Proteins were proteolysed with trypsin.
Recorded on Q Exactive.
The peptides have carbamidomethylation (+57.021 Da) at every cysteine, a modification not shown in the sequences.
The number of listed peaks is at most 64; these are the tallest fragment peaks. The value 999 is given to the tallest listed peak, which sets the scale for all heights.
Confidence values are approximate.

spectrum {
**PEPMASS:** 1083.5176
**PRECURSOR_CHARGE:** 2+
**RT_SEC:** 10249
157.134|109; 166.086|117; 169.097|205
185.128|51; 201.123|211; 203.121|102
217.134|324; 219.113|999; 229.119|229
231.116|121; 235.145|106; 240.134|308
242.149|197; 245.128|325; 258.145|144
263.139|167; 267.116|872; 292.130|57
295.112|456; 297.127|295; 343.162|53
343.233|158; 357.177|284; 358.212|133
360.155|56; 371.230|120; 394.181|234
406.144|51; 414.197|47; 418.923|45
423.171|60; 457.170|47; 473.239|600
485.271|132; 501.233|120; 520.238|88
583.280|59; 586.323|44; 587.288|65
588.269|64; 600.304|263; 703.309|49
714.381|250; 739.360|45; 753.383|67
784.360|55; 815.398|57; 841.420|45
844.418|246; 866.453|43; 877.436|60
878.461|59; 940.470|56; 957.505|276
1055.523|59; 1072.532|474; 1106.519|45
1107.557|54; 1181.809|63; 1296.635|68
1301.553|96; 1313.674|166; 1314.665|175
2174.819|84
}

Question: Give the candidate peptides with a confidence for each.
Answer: VSAINDPFIDLQYMVYMF [high]

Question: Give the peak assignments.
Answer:
166.086: y1
169.097: b2-H2O
240.134: b3-H2O
258.145: b3
297.127: y2
343.162: internal IND
343.233: a4
357.177: internal DLQ
358.212: internal PFI
360.155: internal DPF
371.230: b4
394.181: internal YMV
414.197: internal AIND
423.171: internal QYM
473.239: internal DPFI
485.271: b5
520.238: internal DLQY
586.323: internal PFIDL
600.304: b6
714.381: internal PFIDLQ
844.418: b8
940.470: b9-NH3
957.505: b9
1072.532: b10
1313.674: b12

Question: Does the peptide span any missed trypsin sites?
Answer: Zero.

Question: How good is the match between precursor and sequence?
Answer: Theory gives m/z 1083.5179; the error is then -0.3 ppm.

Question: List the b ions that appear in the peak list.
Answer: b3, b4, b5, b6, b8, b9, b10 and b12.

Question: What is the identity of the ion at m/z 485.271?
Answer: m/z 485.271 = b5; the first 5 residues (VSAIN), charge 1+.